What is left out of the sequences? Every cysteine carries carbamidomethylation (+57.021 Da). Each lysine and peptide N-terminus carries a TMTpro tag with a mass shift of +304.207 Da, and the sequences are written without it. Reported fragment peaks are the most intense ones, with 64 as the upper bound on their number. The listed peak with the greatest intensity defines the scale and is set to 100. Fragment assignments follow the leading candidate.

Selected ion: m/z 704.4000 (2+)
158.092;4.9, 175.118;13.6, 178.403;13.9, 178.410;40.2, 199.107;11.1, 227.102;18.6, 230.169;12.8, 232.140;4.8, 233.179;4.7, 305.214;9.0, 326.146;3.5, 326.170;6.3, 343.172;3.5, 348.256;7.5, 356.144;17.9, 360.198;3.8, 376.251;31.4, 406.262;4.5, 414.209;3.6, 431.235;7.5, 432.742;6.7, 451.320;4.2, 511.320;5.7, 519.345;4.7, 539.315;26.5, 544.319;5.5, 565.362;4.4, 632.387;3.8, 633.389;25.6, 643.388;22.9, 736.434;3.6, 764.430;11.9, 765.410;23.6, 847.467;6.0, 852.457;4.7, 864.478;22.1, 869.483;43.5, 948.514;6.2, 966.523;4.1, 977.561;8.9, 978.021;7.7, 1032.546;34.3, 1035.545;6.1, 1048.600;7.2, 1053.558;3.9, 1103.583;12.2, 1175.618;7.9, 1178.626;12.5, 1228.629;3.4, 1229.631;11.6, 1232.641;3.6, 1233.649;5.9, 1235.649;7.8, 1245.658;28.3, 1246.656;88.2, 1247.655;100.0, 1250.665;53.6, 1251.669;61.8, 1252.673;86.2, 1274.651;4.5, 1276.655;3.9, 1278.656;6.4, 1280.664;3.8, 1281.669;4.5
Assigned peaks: y1 +R (175.118), y2 +G (232.140), y3 +Q (360.198), y4 +A (431.235), y5 +L (544.319), y6 +V (643.388), y8 +PE (869.483), y9 +Y (1032.546), b1 +A (376.251), b2 +Y (539.315), b4 +PE (765.410), b5 +V (864.478), b6 +L (977.561), b7 +A (1048.600), y1-NH3 (158.092), y3-NH3 (343.172), y4-NH3 (414.209), y8-NH3 (852.457), a1 (348.256), a2 (511.320), internal-PEV (326.170), cleaved tag (305.214)
Putative peptide: AYPEVLAQGR (confident, 99%)
Formula: C57[13C]7H103N15[15N]2O18
Mass error: +0.8 ppm
Matched intensity: 29%
From protein: GH3 domain-containing protein (GHDC, Q8N2G8)
Protein positions: 141-150
Species: Homo sapiens

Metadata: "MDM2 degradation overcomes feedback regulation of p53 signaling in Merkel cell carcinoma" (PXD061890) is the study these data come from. Sample from Homo sapiens. The protease here was trypsin. The measurements used Orbitrap Fusion Lumos as the mass spectrometer and HCD for fragmentation.